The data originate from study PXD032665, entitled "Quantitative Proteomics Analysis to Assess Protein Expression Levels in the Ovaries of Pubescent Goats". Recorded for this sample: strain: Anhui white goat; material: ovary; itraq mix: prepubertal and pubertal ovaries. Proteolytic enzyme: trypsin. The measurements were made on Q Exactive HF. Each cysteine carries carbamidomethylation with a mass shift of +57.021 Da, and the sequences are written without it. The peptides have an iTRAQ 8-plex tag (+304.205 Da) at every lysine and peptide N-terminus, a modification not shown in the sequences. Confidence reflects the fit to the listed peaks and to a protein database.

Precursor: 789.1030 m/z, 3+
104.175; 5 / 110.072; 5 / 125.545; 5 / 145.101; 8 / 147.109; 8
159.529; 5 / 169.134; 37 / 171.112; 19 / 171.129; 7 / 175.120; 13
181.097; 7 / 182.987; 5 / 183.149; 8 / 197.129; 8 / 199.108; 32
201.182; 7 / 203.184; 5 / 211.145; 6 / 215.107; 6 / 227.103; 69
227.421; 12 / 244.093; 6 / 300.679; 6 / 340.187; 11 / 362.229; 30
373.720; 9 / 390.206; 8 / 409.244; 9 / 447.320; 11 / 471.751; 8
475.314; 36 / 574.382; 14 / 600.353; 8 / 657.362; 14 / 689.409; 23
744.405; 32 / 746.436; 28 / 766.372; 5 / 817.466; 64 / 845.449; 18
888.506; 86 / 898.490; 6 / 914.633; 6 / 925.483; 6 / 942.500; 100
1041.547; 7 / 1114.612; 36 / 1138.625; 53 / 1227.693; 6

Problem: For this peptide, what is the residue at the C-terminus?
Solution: Arginine, written R.

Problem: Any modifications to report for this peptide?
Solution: Yes. To be listed: deamidation on N4.

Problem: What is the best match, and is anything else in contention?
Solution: GIVN(deam)GAAPELPVPTSGPLAGSR (very strong, 99%)

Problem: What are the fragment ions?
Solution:
169.134,int PV-CO
171.112,int PT-CO
175.120,y1
181.097,int PT-H2O
183.149,int LP-CO
197.129,int PV
199.108,int PT
211.145,int LP
227.103,int PE
244.093,int N(deam)GA
300.679,y6²⁺
340.187,int PEL
362.229,b1
390.206,y4
447.320,a2
471.751,y10²⁺
475.314,b2
574.382,b3
600.353,y6
657.362,y7
689.409,b4
744.405,y8
746.436,b5
817.466,b6
845.449,y9
888.506,b7
925.483,y10-NH3
942.500,y10
1114.612,b9
1138.625,y12
1227.693,b10